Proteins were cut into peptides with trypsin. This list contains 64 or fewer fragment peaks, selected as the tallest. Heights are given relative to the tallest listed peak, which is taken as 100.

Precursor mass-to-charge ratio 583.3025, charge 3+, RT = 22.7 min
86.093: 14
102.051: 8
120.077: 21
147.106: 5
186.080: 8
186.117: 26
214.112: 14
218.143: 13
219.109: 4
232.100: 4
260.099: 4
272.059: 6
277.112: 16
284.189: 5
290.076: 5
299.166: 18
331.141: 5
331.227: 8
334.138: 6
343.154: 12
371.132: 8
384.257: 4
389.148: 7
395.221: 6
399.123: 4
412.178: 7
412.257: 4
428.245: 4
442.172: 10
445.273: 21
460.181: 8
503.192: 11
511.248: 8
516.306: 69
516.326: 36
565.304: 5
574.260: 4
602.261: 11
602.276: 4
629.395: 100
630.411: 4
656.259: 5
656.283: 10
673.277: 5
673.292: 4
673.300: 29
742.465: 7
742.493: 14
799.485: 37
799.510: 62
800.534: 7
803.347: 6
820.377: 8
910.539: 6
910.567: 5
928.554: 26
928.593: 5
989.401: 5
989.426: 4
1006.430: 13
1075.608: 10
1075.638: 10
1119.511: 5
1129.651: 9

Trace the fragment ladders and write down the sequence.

Charge 3+ and m/z 583.3025 put the neutral mass of the precursor at 1746.886 Da.

y series, read from the C-terminus, beginning at water plus a proton (19.018):
y2 218.143: +199.125 = tentatively A + K, order unknown
y3 331.227: +113.084 = L/I
y4 445.273: +114.046 = N
y5 516.306: +71.033 = A
y6 629.395: +113.089 = L/I
y7 742.493: +113.098 = L/I
y8 799.510: +57.017 = G
y9 928.554: +129.044 = E
y10 1075.608: +147.054 = F
End of the y ladder to MH+: 672.28 = an unassigned stretch

Reading from the N-terminal end, the b series starts at a proton (1.007):
b2 214.112: +213.105 = tentatively G + R, or N + V, order unknown
b3 343.154: +129.042 = E
b4 503.192: +160.038 = C(+57.02)
b5 602.261: +99.069 = V
b6 673.300: +71.039 = A
b7 820.377: +147.077 = F
b9 1006.430: +186.053 = tentatively A + D, or E + G, order unknown
b10 1119.511: +113.081 = L/I

These singly charged ions give only part of the sequence: [213.105 Da]EC(cam)VAFEGLLANL[199.125 Da]. Leu and Ile weigh the same, so both are written L.

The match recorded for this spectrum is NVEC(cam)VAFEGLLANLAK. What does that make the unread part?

- NV: calculated 213.111, observed 213.105
- AK: calculated 199.132, observed 199.125
Whole peptide: calculated 1746.897 Da, measured 1746.886.

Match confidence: confident, 99%
Annotated peaks: 218.143 y2; 331.227 y3; 445.273 y4; 516.306 y5; 629.395 y6; 742.493 y7; 799.510 y8; 928.554 y9; 1075.608 y10; 214.112 b2; 343.154 b3; 503.192 b4; 602.261 b5; 673.300 b6; 820.377 b7; 1006.430 b9; 1119.511 b10; 428.245 y4-NH3; 910.539 y9-H2O; 1129.651 y11-NH3; 565.304 y11-NH3++; 656.259 b6-NH3; 803.347 b7-NH3; 989.401 b9-NH3; 186.117 a2; 574.260 a5; 219.109 AF internal; 277.112 FE internal; 290.076 EC(cam) internal; 299.166 LAN internal; 331.141 C(cam)VA internal; 334.138 FEG internal; 371.132 VEC(cam)-H2O internal; 389.148 VEC(cam) internal; 412.257 LLAN internal; 460.181 EC(cam)VA internal; 86.093 imm L/I